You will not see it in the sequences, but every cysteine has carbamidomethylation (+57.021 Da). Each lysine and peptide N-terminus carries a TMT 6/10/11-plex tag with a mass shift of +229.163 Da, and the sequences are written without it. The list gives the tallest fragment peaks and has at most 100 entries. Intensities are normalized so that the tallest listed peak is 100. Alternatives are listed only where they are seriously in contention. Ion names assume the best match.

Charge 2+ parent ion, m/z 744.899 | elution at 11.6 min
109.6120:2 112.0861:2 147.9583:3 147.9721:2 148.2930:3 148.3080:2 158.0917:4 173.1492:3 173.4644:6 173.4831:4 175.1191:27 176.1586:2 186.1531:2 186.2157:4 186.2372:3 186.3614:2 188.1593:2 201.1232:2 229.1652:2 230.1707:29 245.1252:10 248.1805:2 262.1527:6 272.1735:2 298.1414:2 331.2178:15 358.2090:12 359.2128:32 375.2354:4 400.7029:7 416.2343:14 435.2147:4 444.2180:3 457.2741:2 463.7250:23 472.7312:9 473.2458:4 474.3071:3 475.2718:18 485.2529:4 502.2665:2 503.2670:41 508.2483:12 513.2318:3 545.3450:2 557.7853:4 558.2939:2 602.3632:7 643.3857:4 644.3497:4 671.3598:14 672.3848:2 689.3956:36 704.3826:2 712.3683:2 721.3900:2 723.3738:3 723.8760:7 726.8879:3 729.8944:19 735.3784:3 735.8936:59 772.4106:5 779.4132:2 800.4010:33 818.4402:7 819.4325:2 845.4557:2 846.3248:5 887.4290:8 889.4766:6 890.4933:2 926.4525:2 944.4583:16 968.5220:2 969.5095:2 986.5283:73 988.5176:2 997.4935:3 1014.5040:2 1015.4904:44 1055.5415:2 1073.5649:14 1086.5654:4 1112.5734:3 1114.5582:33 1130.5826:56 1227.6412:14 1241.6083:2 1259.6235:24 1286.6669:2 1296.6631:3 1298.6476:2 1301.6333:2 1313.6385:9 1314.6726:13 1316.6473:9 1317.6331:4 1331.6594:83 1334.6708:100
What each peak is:
175.1191	y1 +R
262.1527	y2 +S
375.2354	y3 +L
474.3071	y4 +V
545.3450	y5 +A
602.3632	y6 +G
689.3956	y7 +S
818.4402	y8 +E
889.4766	y9 +A
986.5283	y10 +P
1073.5649	y11 +S
1130.5826	y12 +G
359.2128	b1 +E
416.2343	b2 +G
503.2670	b3 +S
671.3598	b5 +PA
800.4010	b6 +E
887.4290	b7 +S
944.4583	b8 +G
1015.4904	b9 +A
1114.5582	b10 +V
1227.6412	b11 +L
1314.6726	b12 +S
158.0917	y1-NH3
245.1252	y2-NH3
358.2090	y3-NH3
457.2741	y4-NH3
968.5220	y10-H2O
969.5095	y10-NH3
1055.5415	y11-H2O
1112.5734	y12-H2O
485.2529	b3-H2O
926.4525	b8-H2O
1296.6631	b12-H2O
331.2178	a1
475.2718	a3
772.4106	a6
1086.5654	a10
735.8936	prec-H2O^2+
201.1232	internal LS
298.1414	internal PAE
513.2318	internal PAESGA
112.0861	imm(R-NH3)
230.1707	cleaved tag
Candidate: EGSPAESGAVLSR, very high
Explained intensity: 62%; Residues the ladder does not order: none

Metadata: The sample originates from Chlamydomonas reinhardtii. The sample: material: extracellular vesicles from culture medium. The protein sample was treated with trypsin for digestion. The spectra come from Orbitrap Fusion, and fragmentation was by HCD.